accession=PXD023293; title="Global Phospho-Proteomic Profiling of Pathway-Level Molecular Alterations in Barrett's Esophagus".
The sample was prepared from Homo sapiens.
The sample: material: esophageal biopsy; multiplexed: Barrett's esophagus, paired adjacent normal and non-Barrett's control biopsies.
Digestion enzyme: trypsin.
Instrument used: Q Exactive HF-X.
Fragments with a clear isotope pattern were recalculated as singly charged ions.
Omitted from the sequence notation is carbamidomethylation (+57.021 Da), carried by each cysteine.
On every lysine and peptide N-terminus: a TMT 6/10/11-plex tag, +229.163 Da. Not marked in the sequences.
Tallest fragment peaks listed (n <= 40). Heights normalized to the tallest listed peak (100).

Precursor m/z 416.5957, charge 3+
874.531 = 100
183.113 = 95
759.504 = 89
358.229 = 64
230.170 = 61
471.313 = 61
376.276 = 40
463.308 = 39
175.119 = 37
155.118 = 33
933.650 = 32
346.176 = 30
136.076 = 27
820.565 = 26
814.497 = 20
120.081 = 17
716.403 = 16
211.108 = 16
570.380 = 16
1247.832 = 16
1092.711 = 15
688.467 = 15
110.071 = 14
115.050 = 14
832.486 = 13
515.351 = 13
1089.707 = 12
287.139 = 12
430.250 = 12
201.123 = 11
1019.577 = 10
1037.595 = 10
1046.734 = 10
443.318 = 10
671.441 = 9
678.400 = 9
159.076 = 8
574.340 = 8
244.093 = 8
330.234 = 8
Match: QLVSQSK
Estimated confidence: near certain, 98%
PTMs: only the fixed ones
Elemental formula: C49[13C]8H100N12[15N]2O16
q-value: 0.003
Fragment annotation:
874.531 = 100 (n/a)
183.113 = 95 (n/a)
759.504 = 89 (n/a)
358.229 = 64 (b1)
230.170 = 61 (tag ion)
471.313 = 61 (b2)
376.276 = 40 (y1)
463.308 = 39 (y2)
175.119 = 37 (n/a)
155.118 = 33 (n/a)
933.650 = 32 (n/a)
346.176 = 30 (n/a)
136.076 = 27 (n/a)
820.565 = 26 (n/a)
814.497 = 20 (n/a)
120.081 = 17 (n/a)
716.403 = 16 (n/a)
211.108 = 16 (n/a)
570.380 = 16 (b3)
1247.832 = 16 (n/a)
1092.711 = 15 (n/a)
688.467 = 15 (n/a)
110.071 = 14 (n/a)
115.050 = 14 (n/a)
832.486 = 13 (n/a)
515.351 = 13 (n/a)
1089.707 = 12 (n/a)
287.139 = 12 (n/a)
430.250 = 12 (n/a)
201.123 = 11 (n/a)
1019.577 = 10 (n/a)
1037.595 = 10 (n/a)
1046.734 = 10 (n/a)
443.318 = 10 (a2)
671.441 = 9 (n/a)
678.400 = 9 (y4)
159.076 = 8 (n/a)
574.340 = 8 (y3-NH3)
244.093 = 8 (n/a)
330.234 = 8 (a1)